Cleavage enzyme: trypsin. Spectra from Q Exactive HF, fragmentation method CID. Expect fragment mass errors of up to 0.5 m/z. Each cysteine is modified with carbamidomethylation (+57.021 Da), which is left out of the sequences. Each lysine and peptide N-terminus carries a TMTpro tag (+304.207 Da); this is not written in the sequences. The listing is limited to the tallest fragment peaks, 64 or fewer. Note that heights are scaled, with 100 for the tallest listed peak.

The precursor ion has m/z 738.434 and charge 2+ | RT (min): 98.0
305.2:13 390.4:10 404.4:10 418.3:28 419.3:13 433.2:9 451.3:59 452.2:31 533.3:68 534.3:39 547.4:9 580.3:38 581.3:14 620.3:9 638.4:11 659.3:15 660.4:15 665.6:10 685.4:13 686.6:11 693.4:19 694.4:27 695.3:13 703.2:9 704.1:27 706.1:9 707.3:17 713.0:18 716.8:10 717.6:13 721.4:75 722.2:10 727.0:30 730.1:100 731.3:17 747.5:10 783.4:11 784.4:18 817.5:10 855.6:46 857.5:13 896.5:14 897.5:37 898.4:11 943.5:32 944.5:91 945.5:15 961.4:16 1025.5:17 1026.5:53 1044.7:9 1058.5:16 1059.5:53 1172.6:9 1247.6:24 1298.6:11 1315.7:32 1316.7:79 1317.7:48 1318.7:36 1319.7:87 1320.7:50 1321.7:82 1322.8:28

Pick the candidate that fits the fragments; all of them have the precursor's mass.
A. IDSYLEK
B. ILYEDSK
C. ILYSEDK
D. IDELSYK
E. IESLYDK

IDSYLEK, listed as A. Number of matched b and y ions: 11 for A, 6 for B, 7 for C, 6 for D and 6 for E.

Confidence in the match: near certain
Fragment matches:
390.4,a1
418.3,b1
433.2,y1-H2O
451.3,y1
533.3,b2
580.3,y2
581.3,y2 M+1
620.3,b3
693.4,y3
783.4,b4
896.5,b5
943.5,y5
1025.5,b6
1058.5,y6